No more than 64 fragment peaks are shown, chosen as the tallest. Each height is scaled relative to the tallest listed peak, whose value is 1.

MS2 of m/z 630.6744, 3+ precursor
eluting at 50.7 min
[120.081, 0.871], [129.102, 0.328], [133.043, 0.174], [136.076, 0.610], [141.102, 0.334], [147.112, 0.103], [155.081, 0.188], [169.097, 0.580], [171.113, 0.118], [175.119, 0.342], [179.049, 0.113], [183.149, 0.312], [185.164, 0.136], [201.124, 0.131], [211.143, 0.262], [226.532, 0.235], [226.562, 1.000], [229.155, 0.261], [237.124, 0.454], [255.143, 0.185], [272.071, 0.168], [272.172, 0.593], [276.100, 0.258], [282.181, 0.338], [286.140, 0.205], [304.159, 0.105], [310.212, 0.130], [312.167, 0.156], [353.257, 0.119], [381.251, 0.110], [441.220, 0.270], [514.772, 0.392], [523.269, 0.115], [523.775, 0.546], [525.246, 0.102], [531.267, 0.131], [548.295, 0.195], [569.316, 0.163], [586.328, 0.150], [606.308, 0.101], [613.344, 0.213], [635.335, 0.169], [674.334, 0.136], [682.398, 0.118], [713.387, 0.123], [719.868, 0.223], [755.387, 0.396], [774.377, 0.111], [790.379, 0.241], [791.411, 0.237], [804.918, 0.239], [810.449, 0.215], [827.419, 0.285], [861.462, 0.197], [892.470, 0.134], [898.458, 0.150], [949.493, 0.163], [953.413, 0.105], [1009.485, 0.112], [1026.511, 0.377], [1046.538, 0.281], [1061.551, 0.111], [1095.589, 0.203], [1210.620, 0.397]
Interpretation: APLVADIDGEVQIKHER
Conf.: 99%
Chemical formula: C82H136N24O27
Precursor error: +0.4 ppm
Share of listed intensity explained: 30%
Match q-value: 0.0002
Protein match: DNA-directed RNA polymerase subunit beta' (rpoC, A0ABX5QT54)
Location: 186-202
Observed mass: 1889.001 Da
Assigned peaks:
[120.081, 0.871] ?, [129.102, 0.328] ?, [133.043, 0.174] ?, [136.076, 0.610] ?, [141.102, 0.334] a2, [147.112, 0.103] ?, [155.081, 0.188] ?, [169.097, 0.580] b2, [171.113, 0.118] ?, [175.119, 0.342] y1, [179.049, 0.113] ?, [183.149, 0.312] ?, [185.164, 0.136] ?, [201.124, 0.131] ?, [211.143, 0.262] ?, [226.532, 0.235] ?, [226.562, 1.000] ?, [229.155, 0.261] ?, [237.124, 0.454] ?, [255.143, 0.185] ?, [272.071, 0.168] ?, [272.172, 0.593] ?, [276.100, 0.258] ?, [282.181, 0.338] b3, [286.140, 0.205] int. VAD, [304.159, 0.105] y2, [310.212, 0.130] int. PLV, [312.167, 0.156] ?, [353.257, 0.119] a4, [381.251, 0.110] b4, [441.220, 0.270] y3, [514.772, 0.392] ?, [523.269, 0.115] ?, [523.775, 0.546] ?, [525.246, 0.102] ?, [531.267, 0.131] ?, [548.295, 0.195] y9^2+, [569.316, 0.163] y4, [586.328, 0.150] ?, [606.308, 0.101] ?, [613.344, 0.213] ?, [635.335, 0.169] ?, [674.334, 0.136] ?, [682.398, 0.118] y5, [713.387, 0.123] ?, [719.868, 0.223] y12^2+, [755.387, 0.396] y13^2+, [774.377, 0.111] ?, [790.379, 0.241] ?, [791.411, 0.237] ?, [804.918, 0.239] y14^2+, [810.449, 0.215] y6, [827.419, 0.285] ?, [861.462, 0.197] y15^2+, [892.470, 0.134] ?, [898.458, 0.150] ?, [949.493, 0.163] ?, [953.413, 0.105] ?, [1009.485, 0.112] ?, [1026.511, 0.377] ?, [1046.538, 0.281] ?, [1061.551, 0.111] ?, [1095.589, 0.203] y9, [1210.620, 0.397] y10

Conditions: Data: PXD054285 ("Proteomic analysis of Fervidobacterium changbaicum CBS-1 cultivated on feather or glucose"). Organism of origin: Fervidobacterium changbaicum. The sample: strain: CBS-1; genome: CP026721. The protease here was trypsin. Mass spectrometer: Orbitrap Exploris 480.